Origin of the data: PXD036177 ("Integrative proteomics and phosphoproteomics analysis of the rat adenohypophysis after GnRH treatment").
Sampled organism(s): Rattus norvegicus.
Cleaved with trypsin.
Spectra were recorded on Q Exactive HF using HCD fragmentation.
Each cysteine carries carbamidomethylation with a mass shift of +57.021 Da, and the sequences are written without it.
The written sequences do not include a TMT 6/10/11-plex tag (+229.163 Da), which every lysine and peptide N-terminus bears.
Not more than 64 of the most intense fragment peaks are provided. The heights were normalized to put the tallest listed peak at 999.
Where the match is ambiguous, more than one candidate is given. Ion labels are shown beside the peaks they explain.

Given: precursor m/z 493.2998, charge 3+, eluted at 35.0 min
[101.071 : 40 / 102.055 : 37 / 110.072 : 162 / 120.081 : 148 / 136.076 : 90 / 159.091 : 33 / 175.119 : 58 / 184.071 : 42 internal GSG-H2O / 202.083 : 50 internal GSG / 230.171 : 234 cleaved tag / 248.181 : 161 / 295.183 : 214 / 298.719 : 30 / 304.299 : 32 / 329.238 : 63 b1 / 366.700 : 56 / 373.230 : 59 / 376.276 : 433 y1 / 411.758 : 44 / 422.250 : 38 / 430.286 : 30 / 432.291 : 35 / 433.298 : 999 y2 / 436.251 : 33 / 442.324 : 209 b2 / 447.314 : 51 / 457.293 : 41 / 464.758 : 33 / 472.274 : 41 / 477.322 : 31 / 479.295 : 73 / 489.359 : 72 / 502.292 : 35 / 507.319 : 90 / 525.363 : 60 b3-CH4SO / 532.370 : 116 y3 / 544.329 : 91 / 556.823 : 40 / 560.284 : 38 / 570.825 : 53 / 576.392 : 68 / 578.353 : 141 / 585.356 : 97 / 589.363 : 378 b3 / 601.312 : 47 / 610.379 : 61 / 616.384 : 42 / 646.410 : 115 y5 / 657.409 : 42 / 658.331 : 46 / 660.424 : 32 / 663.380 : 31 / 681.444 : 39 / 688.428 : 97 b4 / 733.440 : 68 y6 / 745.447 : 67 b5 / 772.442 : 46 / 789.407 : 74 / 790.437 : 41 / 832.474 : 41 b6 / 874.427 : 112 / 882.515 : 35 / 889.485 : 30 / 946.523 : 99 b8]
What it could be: {"VIM[Oxidation]VGSGGVGK": "confident"}
Formula: C59[13C]8H118N14[15N]2O18S
Theoretical neutral mass: 1476.8740 Da
Error: +2.4 ppm
Explained intensity: 51%
Bonds covered: 9 of 10
Measured neutral mass: 1476.878 Da
Order not fixed by the main ion series: none